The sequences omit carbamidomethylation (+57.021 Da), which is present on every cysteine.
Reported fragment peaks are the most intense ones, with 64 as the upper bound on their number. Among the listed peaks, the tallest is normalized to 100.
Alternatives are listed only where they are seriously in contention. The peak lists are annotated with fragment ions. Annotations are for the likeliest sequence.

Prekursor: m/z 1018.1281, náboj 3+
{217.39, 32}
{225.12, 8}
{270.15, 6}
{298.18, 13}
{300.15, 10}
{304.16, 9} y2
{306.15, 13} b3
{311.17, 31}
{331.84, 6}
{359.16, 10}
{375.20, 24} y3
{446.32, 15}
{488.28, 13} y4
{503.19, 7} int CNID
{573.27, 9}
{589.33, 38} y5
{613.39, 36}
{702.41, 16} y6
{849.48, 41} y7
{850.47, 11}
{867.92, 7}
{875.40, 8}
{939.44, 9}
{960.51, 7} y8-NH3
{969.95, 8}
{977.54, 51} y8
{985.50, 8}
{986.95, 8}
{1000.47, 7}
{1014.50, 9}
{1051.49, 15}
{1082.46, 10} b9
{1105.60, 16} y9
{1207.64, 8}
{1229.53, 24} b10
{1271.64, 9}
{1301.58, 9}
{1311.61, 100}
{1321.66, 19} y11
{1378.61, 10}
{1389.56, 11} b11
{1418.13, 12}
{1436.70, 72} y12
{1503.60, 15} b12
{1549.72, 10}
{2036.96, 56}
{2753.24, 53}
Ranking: {"AFSFEDRDNFCNIDDTQQFLTLAER": "very high"}
Modifications: only the fixed ones | From protein: Uncharacterized protein isoform X1 (ano10b, A0AC58IVL2) | Residues: 229-253 | Observed mass: 3051.362 Da

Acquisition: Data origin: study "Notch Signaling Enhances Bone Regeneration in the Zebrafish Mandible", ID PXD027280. Sample origin: Danio rerio. Sample details: material: regenerating mandible tissue. Digestion enzyme: trypsin. Instrument used: Q Exactive HF. Charge deconvolution was applied to those fragments whose charge was readable.